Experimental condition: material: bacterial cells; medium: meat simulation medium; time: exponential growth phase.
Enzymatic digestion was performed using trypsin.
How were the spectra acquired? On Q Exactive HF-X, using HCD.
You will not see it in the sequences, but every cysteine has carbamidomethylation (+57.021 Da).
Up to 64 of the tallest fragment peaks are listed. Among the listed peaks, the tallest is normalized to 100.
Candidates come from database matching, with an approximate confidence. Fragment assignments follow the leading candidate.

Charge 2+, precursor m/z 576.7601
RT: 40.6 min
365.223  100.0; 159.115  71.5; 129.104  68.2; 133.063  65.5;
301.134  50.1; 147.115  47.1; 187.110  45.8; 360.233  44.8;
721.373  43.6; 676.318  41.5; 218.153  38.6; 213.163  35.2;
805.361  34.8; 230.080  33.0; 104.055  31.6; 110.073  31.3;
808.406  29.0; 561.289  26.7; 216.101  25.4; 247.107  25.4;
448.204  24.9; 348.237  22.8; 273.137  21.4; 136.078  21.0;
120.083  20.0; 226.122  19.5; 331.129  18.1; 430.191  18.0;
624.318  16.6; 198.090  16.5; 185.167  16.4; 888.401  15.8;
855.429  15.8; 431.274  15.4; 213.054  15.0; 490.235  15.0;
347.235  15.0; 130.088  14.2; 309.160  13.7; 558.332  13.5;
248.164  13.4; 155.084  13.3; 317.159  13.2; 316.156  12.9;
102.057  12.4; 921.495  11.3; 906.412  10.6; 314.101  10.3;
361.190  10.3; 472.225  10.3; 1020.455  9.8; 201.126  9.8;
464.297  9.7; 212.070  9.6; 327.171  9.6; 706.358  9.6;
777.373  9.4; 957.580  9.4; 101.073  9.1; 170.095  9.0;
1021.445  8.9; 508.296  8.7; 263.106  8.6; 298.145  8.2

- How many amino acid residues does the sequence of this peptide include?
  Residues: 9.

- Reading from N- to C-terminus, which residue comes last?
  The residue is asparagine (N).

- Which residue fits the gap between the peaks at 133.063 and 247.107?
  A residue mass of 114.043, that of asparagine (N), matches the observed gap of 114.044.

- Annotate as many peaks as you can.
  133.063 → y1 +N
247.107 → y2 +N
301.134 → b2 +HY
448.204 → b3 +F
561.289 → b4 +L
676.318 → b5 +D
805.361 → b6 +E
906.412 → b7 +T
1020.455 → b8 +N
230.080 → y2-NH3
331.129 → y3-NH3
430.191 → b3-H2O
888.401 → b7-H2O
273.137 → a2
102.057 → E immonium
110.073 → H immonium
120.083 → F immonium
136.078 → Y immonium

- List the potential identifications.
  #1 HYFLDETNN	99%

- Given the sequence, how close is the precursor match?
  With a calculated m/z of 576.7515, the error comes to +15.0 ppm.

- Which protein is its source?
  Dihydrofolate synthase/folylpolyglutamate synthase (RAK27_16295, A0AAW9K7N2, Carnobacterium maltaromaticum), residues 427 to 435.